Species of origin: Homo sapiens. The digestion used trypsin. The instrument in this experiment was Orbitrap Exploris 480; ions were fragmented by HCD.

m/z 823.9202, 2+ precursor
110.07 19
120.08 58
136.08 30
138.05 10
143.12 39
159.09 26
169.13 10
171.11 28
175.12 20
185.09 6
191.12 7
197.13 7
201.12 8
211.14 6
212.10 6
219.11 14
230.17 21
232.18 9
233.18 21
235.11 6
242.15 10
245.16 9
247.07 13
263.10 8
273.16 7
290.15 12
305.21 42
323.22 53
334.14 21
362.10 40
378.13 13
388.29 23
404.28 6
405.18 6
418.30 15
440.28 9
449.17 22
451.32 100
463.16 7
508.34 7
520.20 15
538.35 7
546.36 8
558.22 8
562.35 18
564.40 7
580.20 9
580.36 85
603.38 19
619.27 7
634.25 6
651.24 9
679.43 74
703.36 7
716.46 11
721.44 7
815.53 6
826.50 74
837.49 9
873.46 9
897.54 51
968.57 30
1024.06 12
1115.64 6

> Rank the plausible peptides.
- AVMDDFAAFVEK[+304.2071] - 0.99

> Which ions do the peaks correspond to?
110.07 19 ?
120.08 58 imm(F)
136.08 30 ?
138.05 10 ?
143.12 39 a2
159.09 26 ?
169.13 10 ?
171.11 28 b2
175.12 20 ?
185.09 6 ?
191.12 7 internal-FA-CO
197.13 7 ?
201.12 8 ?
211.14 6 ?
212.10 6 ?
219.11 14 internal-FA
230.17 21 ?
232.18 9 ?
233.18 21 ?
235.11 6 internal-DF-CO
242.15 10 ?
245.16 9 ?
247.07 13 internal-MD
263.10 8 internal-DF
273.16 7 ?
290.15 12 internal-FAA
305.21 42 whole tag
323.22 53 ?
334.14 21 internal-DFA
362.10 40 internal-MDD
378.13 13 internal-DDF
388.29 23 ?
404.28 6 ?
405.18 6 internal-DFAA
418.30 15 ?
440.28 9 ?
449.17 22 internal-DDFA
451.32 100 y1
463.16 7 ?
508.34 7 ?
520.20 15 ?
538.35 7 ?
546.36 8 ?
558.22 8 ?
562.35 18 y2-H2O
564.40 7 ?
580.20 9 ?
580.36 85 y2
603.38 19 ?
619.27 7 ?
634.25 6 ?
651.24 9 ?
679.43 74 y3
703.36 7 ?
716.46 11 ?
721.44 7 ?
815.53 6 ?
826.50 74 y4
837.49 9 ?
873.46 9 ?
897.54 51 y5
968.57 30 y6
1024.06 12 ?
1115.64 6 y7

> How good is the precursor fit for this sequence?
Against the calculated m/z of 823.9246, the error is -5.3 ppm.

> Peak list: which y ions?
y1, y2, y3, y4, y5, y6 and y7.